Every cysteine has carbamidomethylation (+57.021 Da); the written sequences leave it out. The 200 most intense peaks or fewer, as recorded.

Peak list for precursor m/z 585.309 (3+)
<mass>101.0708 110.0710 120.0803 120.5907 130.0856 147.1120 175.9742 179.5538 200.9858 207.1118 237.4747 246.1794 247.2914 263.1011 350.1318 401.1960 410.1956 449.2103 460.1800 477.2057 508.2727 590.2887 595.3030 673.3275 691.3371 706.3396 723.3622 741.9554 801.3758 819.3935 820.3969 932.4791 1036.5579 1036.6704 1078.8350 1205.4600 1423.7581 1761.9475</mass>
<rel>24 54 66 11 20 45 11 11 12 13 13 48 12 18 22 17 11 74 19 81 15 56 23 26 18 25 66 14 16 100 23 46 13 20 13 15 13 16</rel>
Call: [Gln->pyro-Glu]-QLDHLTQLVQSFDVK
How sure: 0.99
Next best: none in contention
Chemical formula: C79H124N20O25 | Calculated mass: 1752.9046 Da | Bond coverage: 10 of 14 | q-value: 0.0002 | Protein match: Major antigen (Bma-lfi-1.2, A0A4E9EQ38) | Species: Brugia malayi
Identified fragments:
imm Q: 101.0708
imm H: 110.0710
imm F: 120.0803
y1-NH3: 130.0856
y1: 147.1120
b2-H2O: 207.1118
y2: 246.1794
int FD: 263.1011
int SFD: 350.1318
b7-H2O 2+: 401.1960
a4: 449.2103
b4-NH3: 460.1800
b4: 477.2057
y4: 508.2727
b5: 590.2887
y5: 595.3030
b6-H2O: 673.3275
b6: 691.3371
y6-NH3: 706.3396
y6: 723.3622
b7-H2O: 801.3758
b7: 819.3935
b7 isotope: 820.3969
b8: 932.4791

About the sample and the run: Biological source: Brugia malayi. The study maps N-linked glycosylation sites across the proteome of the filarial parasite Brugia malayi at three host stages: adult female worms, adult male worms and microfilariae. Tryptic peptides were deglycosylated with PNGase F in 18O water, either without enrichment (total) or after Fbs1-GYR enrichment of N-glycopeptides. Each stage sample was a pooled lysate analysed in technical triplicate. Experimental condition: material: whole worms; time: adult female; treatment: PNGase F deglycosylation in 18O water; extract: total tryptic peptides (no enrichment). Enzyme used for proteolysis: trypsin. Instrument: Q Exactive (fragmentation by HCD).